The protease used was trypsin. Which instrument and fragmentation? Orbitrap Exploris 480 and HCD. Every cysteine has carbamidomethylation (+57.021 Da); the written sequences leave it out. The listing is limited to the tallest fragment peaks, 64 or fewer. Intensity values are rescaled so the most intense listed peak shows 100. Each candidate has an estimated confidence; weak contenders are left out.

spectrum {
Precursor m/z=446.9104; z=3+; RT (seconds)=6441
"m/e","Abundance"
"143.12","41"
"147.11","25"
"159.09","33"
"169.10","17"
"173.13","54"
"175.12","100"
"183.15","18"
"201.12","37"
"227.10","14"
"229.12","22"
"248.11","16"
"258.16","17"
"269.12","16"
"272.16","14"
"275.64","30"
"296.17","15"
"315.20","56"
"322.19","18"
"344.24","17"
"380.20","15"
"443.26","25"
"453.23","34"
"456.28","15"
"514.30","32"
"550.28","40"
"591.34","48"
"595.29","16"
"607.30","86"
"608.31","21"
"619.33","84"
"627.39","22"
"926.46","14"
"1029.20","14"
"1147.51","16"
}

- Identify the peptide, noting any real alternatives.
  RLWYIGPMFR (confidence 99%)

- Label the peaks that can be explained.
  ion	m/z
immonium W	159.09
y1	175.12
y4²⁺	275.64
y2	322.19
y3	453.23
b3	456.28
y4	550.28
a4	591.34
y5	607.30
b4	619.33

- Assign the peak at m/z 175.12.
  m/z 175.12: y1, the last residue (R), charge 1+.

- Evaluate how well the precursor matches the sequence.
  +2.0 ppm, based on a calculated m/z of 446.9095.

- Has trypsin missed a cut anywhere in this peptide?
  1 in total, after R1.